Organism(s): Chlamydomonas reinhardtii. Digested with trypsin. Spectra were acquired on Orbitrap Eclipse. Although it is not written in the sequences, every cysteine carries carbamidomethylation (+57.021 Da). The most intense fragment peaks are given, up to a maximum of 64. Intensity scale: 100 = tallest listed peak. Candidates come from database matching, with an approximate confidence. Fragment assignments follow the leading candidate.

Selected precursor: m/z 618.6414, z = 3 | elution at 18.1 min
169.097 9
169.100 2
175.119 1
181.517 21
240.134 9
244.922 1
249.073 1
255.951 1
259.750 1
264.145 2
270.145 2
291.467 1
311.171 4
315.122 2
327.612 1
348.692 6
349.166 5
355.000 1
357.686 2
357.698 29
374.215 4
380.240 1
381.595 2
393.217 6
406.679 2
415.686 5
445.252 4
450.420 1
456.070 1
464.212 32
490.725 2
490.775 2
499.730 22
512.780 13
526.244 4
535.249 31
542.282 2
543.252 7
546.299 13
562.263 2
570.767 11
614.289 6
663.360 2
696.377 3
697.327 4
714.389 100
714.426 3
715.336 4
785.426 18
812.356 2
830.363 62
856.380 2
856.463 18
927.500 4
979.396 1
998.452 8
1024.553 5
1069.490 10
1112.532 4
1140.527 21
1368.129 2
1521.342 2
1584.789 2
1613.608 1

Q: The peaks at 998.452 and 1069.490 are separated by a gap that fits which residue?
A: Gap 71.038: alanine (A), residue mass 71.037.

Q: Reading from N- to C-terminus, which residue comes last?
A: R (arginine).

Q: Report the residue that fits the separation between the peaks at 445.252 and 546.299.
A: It works out to 101.047, which fits threonine (T) (residue mass 101.048).

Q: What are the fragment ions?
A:
169.10,internal-PA
175.12,y1
240.13,internal-PAA
270.15,internal-PAT
311.17,internal-PAAA
348.69,y8-18^2
349.17,b7-18^2
357.70,y8^2
374.22,y4
393.22,y9^2
406.68,b8-18^2
415.69,b8^2
445.25,y5
464.21,b9^2
490.73,b10-18^2
499.73,b10^2
512.78,y12^2
526.24,b11-18^2
535.25,b11^2
543.25,b5
546.30,y6
570.77,b12^2
614.29,b6
696.38,y8-18
697.33,b7-18
714.39,y8
715.34,b7
785.43,y9
812.36,b8-18
830.36,b8
856.46,y10
927.50,y11
998.45,b10
1024.55,y12
1069.49,b11
1112.53,a12
1140.53,b12

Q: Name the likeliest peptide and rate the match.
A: {"RAEADATDPAAAPATAAAGR": 0.99}

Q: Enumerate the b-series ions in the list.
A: b5, b6, b7, b8, b9, b10, b11 and b12.